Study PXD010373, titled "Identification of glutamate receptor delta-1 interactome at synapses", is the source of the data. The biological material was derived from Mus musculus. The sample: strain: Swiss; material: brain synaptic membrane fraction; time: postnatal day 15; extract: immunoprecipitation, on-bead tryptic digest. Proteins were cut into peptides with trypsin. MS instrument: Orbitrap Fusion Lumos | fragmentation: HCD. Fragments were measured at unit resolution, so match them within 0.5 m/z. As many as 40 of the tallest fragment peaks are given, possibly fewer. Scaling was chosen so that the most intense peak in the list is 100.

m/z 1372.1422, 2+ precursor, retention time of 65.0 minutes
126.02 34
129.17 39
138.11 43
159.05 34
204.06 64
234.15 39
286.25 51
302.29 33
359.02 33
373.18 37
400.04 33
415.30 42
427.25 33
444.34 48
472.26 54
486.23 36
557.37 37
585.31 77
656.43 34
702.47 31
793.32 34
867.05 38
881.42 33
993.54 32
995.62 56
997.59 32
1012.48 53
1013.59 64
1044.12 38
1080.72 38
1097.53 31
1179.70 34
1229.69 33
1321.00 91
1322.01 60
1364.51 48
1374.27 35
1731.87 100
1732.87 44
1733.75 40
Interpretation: VADWLAQNNPPQMVWERTEEDSK
Chance of being right: 0.90
Modifications: none
Elemental formula: C119H179N33O40S
Calculated monoisotopic mass: 2742.2708 Da
Explained intensity: 39%
Bond coverage: 8 of 22
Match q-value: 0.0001
Protein match: Centrosomal protein of 170 kDa (Cep170, Q6A065)
Location: 332-354
Taxon: Mus musculus
Measured neutral mass: 2742.270 Da
Order not fixed by the main ion series: V1-D3, Q7-N9, P10-V14, E16-D21, S22-K23
What each peak is: 234.15 (y2), 993.54 (y8), 1179.70 (y9), 1731.87 (y14), 1229.69 (y20²⁺), 286.25 (b3), 472.26 (b4), 585.31 (b5), 656.43 (b6), 1012.48 (b9), 129.17 (y1-H2O), 881.42 (b8-NH3), 557.37 (a5), 159.05 (immonium W), 1732.87 (y14 isotope)